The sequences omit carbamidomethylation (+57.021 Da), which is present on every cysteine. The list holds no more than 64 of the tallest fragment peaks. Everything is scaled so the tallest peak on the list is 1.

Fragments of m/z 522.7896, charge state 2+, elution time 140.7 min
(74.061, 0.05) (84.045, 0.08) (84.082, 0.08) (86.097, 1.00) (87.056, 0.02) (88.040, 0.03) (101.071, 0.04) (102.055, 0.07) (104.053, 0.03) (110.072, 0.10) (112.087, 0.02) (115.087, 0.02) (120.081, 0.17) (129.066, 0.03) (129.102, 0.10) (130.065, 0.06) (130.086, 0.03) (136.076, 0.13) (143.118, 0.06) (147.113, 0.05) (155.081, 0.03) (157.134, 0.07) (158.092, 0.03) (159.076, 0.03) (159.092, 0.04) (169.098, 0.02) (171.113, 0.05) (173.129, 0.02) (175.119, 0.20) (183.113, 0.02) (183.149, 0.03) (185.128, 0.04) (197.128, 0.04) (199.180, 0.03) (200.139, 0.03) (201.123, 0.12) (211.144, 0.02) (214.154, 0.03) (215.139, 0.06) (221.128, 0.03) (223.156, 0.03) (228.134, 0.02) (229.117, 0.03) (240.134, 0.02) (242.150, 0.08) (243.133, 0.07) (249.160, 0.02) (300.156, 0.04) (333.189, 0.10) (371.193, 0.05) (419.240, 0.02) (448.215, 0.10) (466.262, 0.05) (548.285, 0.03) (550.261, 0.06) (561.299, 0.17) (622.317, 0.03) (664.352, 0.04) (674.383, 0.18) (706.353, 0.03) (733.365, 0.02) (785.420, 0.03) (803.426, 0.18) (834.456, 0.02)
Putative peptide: AGIELLDASR
ID confidence: 99%
Other contenders: nothing close
Modified residues: none; Theoretical neutral mass: 1043.5611 Da; Matched intensity: 64%; Cleavages seen: 7 of 9; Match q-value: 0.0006; Neutral mass: 1043.565 Da
Interpreted peaks: E-H2O immonium (84.045) | L/I immonium (86.097) | D immonium (88.040) | a2 (101.071) | E immonium (102.055) | R-NH3 immonium (112.087) | b2 (129.066) | internal GI-CO (143.118) | y1-NH3 (158.092) | internal AS (159.076) | internal GI (171.113) | y1 (175.119) | internal LD-CO (201.123) | a3 (214.154) | internal IE-CO (215.139) | internal LD (229.117) | b3 (242.150) | internal IE (243.133) | internal GIE (300.156) | y3 (333.189) | b4 (371.193) | y4 (448.215) | b5-H2O (466.262) | y5 (561.299) | y6 (674.383) | y7-H2O (785.420) | y7 (803.426)

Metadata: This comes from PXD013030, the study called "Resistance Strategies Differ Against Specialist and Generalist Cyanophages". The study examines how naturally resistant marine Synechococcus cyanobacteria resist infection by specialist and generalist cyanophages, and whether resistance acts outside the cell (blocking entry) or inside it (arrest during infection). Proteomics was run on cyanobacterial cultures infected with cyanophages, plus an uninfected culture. Recorded for this sample: organism: Synechococcus; treatment: cyanophage infection. Proteolysis was carried out with trypsin. Peptides were fragmented with HCD and the spectra were recorded on Q Exactive.